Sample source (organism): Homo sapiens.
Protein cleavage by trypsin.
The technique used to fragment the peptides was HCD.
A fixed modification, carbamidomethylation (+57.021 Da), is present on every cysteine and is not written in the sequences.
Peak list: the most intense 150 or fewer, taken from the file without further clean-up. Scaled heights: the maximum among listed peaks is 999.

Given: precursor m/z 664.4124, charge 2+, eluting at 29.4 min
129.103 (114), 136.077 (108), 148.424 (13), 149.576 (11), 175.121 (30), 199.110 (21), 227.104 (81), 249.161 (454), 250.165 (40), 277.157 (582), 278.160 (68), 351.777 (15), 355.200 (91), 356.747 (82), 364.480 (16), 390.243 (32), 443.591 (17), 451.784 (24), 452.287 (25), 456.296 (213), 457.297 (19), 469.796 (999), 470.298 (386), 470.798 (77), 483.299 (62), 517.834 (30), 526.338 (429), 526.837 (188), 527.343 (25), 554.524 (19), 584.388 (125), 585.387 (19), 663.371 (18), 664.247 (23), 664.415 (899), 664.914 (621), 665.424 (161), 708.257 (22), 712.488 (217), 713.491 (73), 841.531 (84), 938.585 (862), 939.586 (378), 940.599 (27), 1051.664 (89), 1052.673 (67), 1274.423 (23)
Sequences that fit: {"YLLPEKKPLAR": 0.99}
Formula: C63H106N16O15
Theoretical neutral mass: 1326.8024 Da
Error: +5.9 ppm
Bonds covered: 7 of 10
Protein: Ankyrin repeat domain-containing protein 55 (ANKRD55, Q3KP44)
Residues: 416-426
Order taken from the database: Y1-L2, P8-A10
Peaks accounted for: y8^2 469.796, p^2 664.415, y8 938.585, p^2 isotope 664.914, b2 277.157, a2 249.161, y9^2 526.338, y8^2 isotope 470.298, y8 isotope 939.586, y6 712.488, y4 456.296, y9^2 isotope 526.837, y5 584.388, imm. Y 136.077, int(PEK) 355.200, y9 1051.664, y7 841.531, y6^2 356.747, int(PE) 227.104, y8^2 2nd isotope 470.798, y6 isotope 713.491, b2 isotope 278.160, y9 isotope 1052.673, int(PEKK) 483.299, a2 isotope 250.165, b3 390.243, y1 175.121, y9^2 2nd isotope 527.343, int(PE-CO) 199.110, y5 isotope 585.387, y4 isotope 457.297